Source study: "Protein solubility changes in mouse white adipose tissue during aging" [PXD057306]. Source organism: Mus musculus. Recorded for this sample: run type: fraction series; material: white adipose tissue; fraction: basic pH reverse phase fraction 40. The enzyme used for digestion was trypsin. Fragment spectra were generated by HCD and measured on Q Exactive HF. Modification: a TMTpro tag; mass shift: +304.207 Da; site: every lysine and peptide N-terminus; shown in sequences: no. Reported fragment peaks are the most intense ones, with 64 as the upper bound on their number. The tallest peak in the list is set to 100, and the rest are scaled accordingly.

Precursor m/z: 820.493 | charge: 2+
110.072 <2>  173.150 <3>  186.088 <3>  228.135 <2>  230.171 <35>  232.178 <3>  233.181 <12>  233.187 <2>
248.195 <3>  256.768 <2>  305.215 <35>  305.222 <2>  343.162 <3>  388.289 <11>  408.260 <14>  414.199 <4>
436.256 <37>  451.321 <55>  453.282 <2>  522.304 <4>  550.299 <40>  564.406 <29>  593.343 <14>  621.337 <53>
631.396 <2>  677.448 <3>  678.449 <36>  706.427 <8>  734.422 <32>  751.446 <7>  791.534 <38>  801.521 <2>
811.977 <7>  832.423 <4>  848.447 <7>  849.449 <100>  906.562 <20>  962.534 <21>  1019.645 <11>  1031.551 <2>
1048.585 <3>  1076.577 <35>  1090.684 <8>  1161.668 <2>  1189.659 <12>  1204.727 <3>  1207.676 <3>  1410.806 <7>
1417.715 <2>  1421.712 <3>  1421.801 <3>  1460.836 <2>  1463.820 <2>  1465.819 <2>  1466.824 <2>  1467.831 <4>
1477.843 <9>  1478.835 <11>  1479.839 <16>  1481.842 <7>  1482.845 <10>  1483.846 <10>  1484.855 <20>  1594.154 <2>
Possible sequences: {"MNALDLNLK": 0.99}
Molecular formula: C60[13C]14H128N14[15N]4O20S | Monoisotopic mass: 1638.9624 Da | Explained intensity: 74% | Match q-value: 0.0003 | Source protein: Heme oxygenase 2 (Hmox2, O70252) | Residues: 205-213 | Protein's organism: Mus musculus | Order not shown by the fragments: none
Peak identities: 451.32 (y1); 564.41 (y2); 678.45 (y3); 791.53 (y4); 906.56 (y5); 1019.65 (y6); 1090.68 (y7); 1204.73 (y8); 436.26 (b1); 550.30 (b2); 621.34 (b3); 734.42 (b4); 849.45 (b5); 962.53 (b6); 1076.58 (b7); 1189.66 (b8); 832.42 (b5-17); 408.26 (a1); 522.30 (a2); 593.34 (a3); 706.43 (a4); 1048.59 (a7); 1161.67 (a8); 811.98 (precursor-17^2); 186.09 (int(NA)); 228.14 (int(LN)); 343.16 (int(DLN)); 414.20 (int(NALD)); 305.22 (cleaved tag)